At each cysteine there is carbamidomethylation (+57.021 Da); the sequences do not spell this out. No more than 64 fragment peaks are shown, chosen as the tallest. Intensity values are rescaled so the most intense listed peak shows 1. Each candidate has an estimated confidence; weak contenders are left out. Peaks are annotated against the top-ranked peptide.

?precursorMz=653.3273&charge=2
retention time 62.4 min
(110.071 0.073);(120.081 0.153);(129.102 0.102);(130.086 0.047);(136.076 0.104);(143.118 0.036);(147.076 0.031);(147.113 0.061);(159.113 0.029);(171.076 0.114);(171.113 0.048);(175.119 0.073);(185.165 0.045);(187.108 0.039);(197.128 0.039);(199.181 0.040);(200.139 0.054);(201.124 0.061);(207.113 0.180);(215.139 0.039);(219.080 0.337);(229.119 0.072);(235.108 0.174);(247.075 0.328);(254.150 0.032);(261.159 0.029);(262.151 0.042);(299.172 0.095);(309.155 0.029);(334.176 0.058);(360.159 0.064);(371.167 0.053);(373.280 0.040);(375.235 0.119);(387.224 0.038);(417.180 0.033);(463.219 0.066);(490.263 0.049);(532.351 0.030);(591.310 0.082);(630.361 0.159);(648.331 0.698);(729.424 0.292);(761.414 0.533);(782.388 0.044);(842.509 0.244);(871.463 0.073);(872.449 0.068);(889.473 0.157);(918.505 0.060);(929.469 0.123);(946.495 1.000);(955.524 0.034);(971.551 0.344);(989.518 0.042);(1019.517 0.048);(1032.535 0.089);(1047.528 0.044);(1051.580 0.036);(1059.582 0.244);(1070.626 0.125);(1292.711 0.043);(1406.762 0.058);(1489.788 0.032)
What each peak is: y1 +R = 175.119 | y2 +S = 262.151 | y3 +I = 375.235 | y4 +D = 490.263 | y5 +T = 591.310 | y6 +G = 648.331 | y7 +L = 761.414 | y8 +Q = 889.473 | y9 +G = 946.495 | y10 +L = 1059.582 | b2 +DM = 247.075 | b3 +L = 360.159 | b4 +G = 417.180 | y8-H2O = 871.463 | y8-NH3 = 872.449 | y9-NH3 = 929.469 | a2 = 219.080 | int LG-CO = 143.118 | int LG = 171.113 | int IS = 201.124 | int DI = 229.119 | int LGQ = 299.172
Leading candidate: DMLGQLGTDISR
Match confidence: 99%
Other candidates: none in contention
Share of listed intensity explained: 56%; Backbone bonds with an ion: 10 of 11; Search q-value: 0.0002; Neutral mass: 1304.640 Da; Termini: one end was not made by the enzyme; Order not shown by the fragments: D1-M2

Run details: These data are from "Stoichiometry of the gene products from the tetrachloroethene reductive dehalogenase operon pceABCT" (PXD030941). The proteins were cleaved with trypsin. Mass spectrometer used: Orbitrap Exploris 480.